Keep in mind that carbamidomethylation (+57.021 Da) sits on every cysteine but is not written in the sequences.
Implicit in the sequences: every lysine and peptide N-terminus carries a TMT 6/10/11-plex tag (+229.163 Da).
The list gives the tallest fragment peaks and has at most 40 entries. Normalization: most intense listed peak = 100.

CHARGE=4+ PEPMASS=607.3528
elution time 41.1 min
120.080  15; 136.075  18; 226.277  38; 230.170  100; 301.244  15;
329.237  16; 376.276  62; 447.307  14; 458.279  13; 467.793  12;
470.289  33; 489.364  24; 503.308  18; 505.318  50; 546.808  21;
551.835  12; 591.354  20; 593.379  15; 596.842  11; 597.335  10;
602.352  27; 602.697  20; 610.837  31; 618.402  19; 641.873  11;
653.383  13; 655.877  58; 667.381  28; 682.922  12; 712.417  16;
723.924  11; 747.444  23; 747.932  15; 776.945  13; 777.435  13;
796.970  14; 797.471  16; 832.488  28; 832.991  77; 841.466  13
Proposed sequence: KSHQIEELEQQIEK, high, 99%
Error: +1.5 ppm
Share of listed intensity explained: 38%
Bonds covered: 8 of 13
Neutral mass: 2425.382 Da
Marked peaks: 230.170 (whole tag) | 376.276 (y1) | 655.877 (b7 2+) | 505.318 (y2) | 470.289 (b4 2+) | 591.354 (b6 2+) | 618.402 (y3) | 712.417 (b8 2+) | 776.945 (b9 2+)

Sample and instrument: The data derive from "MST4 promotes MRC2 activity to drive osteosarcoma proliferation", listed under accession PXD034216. This one is from Homo sapiens. Conditions of this sample: strain: SaOS-2; material: osteosarcoma cells; tmt mix: MST4 overexpression and empty vector control, three replicates each. Protein digestion was performed with trypsin. These are HCD spectra acquired on Orbitrap Fusion.